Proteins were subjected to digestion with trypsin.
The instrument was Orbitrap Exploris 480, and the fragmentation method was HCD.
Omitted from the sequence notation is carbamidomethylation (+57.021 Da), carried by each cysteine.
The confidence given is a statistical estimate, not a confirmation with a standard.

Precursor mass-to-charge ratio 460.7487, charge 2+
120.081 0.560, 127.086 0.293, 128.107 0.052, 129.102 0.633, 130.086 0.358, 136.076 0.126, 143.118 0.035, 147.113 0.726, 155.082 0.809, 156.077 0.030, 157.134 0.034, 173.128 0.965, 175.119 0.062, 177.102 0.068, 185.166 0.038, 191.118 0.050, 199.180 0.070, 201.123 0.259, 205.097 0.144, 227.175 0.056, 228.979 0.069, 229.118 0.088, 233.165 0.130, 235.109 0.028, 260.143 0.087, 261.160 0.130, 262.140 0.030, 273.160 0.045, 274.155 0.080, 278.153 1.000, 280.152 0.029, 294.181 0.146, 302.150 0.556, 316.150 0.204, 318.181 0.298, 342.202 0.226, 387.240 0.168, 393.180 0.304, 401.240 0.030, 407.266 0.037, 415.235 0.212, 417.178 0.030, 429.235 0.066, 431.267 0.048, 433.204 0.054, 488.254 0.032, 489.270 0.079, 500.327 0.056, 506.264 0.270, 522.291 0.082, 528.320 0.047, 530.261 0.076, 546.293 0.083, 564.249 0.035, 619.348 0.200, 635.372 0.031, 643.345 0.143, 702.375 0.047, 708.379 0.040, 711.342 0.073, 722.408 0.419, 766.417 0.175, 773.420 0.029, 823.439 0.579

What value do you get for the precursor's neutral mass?
M = (m/z − 1.00728) × 2 = 919.483 Da.

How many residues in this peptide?
It contains 8 residues.

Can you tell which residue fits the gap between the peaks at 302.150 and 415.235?
The spacing comes out at 113.085. That corresponds to leucine or isoleucine (L/I), residue mass 113.084.

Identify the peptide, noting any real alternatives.
- PGFLLDMK - 99%

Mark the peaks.
imm(F) 120.081
a2 127.086
y1-H2O 129.102
y1-NH3 130.086
y1 147.113
b2 155.082
internal-GF-CO 177.102
internal-LL-CO 199.180
internal-LD-CO 201.123
internal-GF 205.097
internal-LL 227.175
internal-LD 229.118
internal-FL-CO 233.165
y2-H2O 260.143
internal-FL 261.160
a3 274.155
y2 278.153
b3 302.150
internal-GFL 318.181
internal-LLD 342.202
a4 387.240
y3 393.180
b4 415.235
internal-GFLL 431.267
y4-H2O 488.254
internal-FLLD 489.270
a5 500.327
y4 506.264
b5 528.320
y5 619.348
b6 643.345
y6 766.417
y7 823.439

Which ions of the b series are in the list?
b2, b3, b4, b5 and b6.

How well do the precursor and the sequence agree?
Compared with the calculated m/z (460.7491), the error amounts to -1.0 ppm.